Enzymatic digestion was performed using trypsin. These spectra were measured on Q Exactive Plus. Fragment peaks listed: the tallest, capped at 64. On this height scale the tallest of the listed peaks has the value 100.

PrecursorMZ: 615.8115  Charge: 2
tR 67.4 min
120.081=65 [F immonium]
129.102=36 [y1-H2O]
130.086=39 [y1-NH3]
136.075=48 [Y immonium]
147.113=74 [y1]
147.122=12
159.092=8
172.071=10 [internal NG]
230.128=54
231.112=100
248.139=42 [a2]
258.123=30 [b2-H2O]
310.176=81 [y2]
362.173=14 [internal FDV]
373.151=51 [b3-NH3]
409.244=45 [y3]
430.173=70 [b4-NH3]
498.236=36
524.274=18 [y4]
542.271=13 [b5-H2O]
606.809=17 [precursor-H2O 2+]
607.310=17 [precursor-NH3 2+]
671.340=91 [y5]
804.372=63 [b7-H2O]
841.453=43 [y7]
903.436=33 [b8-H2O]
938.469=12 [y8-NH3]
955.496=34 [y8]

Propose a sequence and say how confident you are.
  QFNGLFDVYK: high, 99%

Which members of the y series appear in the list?
y1, y2, y3, y4, y5, y7 and y8.